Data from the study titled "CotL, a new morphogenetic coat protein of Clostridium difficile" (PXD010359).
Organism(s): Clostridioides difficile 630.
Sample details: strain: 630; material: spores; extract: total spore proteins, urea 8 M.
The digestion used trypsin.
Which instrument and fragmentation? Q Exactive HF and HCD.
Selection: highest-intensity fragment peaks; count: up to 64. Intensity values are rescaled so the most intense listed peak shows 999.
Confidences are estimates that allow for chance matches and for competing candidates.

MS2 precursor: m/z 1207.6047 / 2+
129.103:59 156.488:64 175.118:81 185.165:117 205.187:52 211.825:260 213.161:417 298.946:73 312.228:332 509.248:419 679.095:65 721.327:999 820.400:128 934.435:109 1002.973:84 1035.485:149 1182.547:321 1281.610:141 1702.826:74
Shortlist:
* LVVLTDASGNYVFTNVPDGNYR [90%]
Chemical formula: C108H164N28O35
Mass error: +1.4 ppm
Cleavages seen: 10 of 21
From protein: Cell surface protein (NCTC13307_02391, A0A381IAG4)
Protein positions: 41-62
Taxon: Clostridioides difficile
Observed mass: 2413.195 Da
Residues the ladder does not order: L1-V2, L4-Y11, P17-D18, G19-Y21
Labelled peaks: 175.118 y1, 509.248 y4, 721.327 y6, 820.400 y7, 934.435 y8, 1035.485 y9, 1182.547 y10, 1281.610 y11, 213.161 b2, 312.228 b3, 185.165 a2